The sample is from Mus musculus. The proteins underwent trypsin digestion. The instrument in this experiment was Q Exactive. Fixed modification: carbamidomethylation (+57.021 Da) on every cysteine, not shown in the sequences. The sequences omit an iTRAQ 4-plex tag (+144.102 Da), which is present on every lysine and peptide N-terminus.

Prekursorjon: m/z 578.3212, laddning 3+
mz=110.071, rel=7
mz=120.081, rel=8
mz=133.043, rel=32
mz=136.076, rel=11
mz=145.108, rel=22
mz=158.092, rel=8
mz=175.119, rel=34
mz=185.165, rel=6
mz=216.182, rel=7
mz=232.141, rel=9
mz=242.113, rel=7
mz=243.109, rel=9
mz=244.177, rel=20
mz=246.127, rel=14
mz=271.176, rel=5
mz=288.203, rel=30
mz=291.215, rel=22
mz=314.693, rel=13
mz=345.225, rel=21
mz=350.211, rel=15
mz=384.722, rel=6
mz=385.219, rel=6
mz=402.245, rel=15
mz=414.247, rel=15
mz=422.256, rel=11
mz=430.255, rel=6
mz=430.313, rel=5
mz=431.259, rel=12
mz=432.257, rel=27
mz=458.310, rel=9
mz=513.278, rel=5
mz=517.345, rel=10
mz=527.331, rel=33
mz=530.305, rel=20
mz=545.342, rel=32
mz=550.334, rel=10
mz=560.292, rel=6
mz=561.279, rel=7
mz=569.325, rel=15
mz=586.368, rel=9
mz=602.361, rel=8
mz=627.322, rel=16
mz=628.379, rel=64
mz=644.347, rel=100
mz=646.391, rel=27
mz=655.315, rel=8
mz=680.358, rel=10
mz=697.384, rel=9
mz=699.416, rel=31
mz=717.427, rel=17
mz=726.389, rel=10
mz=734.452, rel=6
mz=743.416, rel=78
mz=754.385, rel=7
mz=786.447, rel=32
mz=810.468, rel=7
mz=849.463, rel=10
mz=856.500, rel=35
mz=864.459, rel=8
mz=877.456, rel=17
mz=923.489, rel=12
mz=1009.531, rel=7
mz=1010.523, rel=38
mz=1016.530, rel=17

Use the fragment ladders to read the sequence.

The 3+ precursor ion, m/z 578.3212, has neutral mass 1731.942 Da.

y series from the C-terminal end, starting value H2O + H+ (19.018):
y1 175.119: +156.101 = R
y2 288.203: +113.084 = L/I
y3 402.245: +114.042 = N
y4 530.305: +128.060 = Q
y5 644.347: +114.042 = N
y6 743.416: +99.069 = V
y7 856.500: +113.084 = L/I
y8 1016.530: +160.030 = C(+57.02)
Spacing between the final y ion and MH+: 716.42 = an unassigned stretch

The b series is read from the N-terminus and starts from a proton (1.007):
b1 244.177: +243.170 = V with the terminal +144.10
b2 345.225: +101.048 = T
b3 432.257: +87.032 = S
b4 545.342: +113.085 = L/I
b5 646.391: +101.049 = T
b6 717.427: +71.036 = A
b7 877.456: +160.029 = C(+57.02)

The assignment is VTSLTACLVNQNLR, and calculation gives its mass as 1731.942 Da. The steps do not tell L from I, so the letters chosen there are not shown by the ladders.

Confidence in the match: almost certain
Annotated peaks: 175.119 (y1), 288.203 (y2), 402.245 (y3), 530.305 (y4), 644.347 (y5), 743.416 (y6), 856.500 (y7), 1016.530 (y8), 244.177 (b1), 345.225 (b2), 432.257 (b3), 545.342 (b4), 646.391 (b5), 717.427 (b6), 877.456 (b7), 158.092 (y1-NH3), 271.176 (y2-NH3), 385.219 (y3-NH3), 513.278 (y4-NH3), 627.322 (y5-NH3), 726.389 (y6-NH3), 414.247 (b3-H2O), 527.331 (b4-H2O), 628.379 (b5-H2O), 699.416 (b6-H2O), 216.182 (a1), 517.345 (a4), 849.463 (a7), 243.109 (int NQ), 133.043 (imm(C(cam))), 145.108 (intact tag)